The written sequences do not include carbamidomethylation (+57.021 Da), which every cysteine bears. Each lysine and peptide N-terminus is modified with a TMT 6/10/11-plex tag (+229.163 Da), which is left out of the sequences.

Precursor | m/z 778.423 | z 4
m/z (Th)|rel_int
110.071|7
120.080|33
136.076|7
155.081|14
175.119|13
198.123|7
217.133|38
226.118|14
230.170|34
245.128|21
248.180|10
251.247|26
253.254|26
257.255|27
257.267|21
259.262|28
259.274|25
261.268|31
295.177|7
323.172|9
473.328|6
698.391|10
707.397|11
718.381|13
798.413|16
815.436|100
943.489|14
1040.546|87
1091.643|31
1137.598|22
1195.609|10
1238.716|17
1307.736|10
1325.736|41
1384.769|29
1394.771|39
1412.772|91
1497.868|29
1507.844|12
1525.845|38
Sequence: FVKEEFSSIPFFGPPQPGQTGSIR (0.90)
Mods: only the fixed ones; Molecular formula: C140[13C]8H222N32[15N]2O39; Calculated monoisotopic mass: 3109.6643 Da; Intensity explained: 73%; Bond coverage: 11 of 23; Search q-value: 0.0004; Protein match: GPR158/179 extracellular domain-containing protein (MGAL_10B008143, A0A8B6F1F9); Species: Mytilus galloprovincialis; Residues the ladder does not order: F1-E5, P10-G13, G18-I23
Peaks accounted for: 120.080 = immonium F; 155.081 = int(GP); 175.119 = y1; 198.123 = int(PQ-CO); 217.133 = int(PF-CO); 226.118 = int(PQ); 230.170 = intact tag; 245.128 = int(PF); 323.172 = int(PPQ); 698.391 = b8-NH3^2; 718.381 = y7; 798.413 = y8-NH3; 815.436 = y8; 943.489 = y9; 1040.546 = y10; 1091.643 = b5; 1137.598 = y11; 1238.716 = b6; 1307.736 = b7-H2O; 1325.736 = b7; 1394.771 = b8-H2O; 1412.772 = b8; 1497.868 = a9; 1507.844 = b9-H2O; 1525.845 = b9

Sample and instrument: Biological source: Mytilus galloprovincialis. Experimental condition: material: oocytes; multiplexed conditions: seawater control, DMSO 1.5 M, ethylene glycol 1.5 M, each cryoprotectant with flash freezing or monitored slow freezing; fraction: 8. Peptides were generated by digestion with trypsin. The mass spectrometer used for acquisition was LTQ Orbitrap Elite.